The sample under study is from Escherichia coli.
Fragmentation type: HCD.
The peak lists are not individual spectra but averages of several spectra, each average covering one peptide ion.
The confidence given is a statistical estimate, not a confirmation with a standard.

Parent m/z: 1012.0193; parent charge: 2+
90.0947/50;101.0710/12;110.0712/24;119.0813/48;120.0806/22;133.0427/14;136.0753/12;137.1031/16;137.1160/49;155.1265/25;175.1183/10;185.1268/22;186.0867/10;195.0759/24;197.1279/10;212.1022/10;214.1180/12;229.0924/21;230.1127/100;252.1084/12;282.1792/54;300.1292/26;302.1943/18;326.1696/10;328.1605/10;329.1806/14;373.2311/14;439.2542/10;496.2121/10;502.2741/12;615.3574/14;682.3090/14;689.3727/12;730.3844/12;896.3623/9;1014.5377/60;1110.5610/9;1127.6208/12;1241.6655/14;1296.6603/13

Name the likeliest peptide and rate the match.
TQVNNAVSVDEK(+8.01)DIEAFK(+8.01)
Estimated confidence: almost certain, 99%
Runners-up: none found

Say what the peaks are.
Imm-Q = 101.0710, Imm-F = 120.0806, y1-H2O+ = 137.1160, y1+ = 155.1265, b2-H2O+ = 212.1022, b2+ = 230.1127, int(NNA) = 300.1292, y2+ = 302.1943, int(VNN) = 328.1605, b3+ = 329.1806, y3+ = 373.2311, int(DEK(+8.01)D) = 496.2121, y4+ = 502.2741, y5+ = 615.3574, y6+ = 730.3844, y9+ = 1110.5610, y11+ = 1296.6603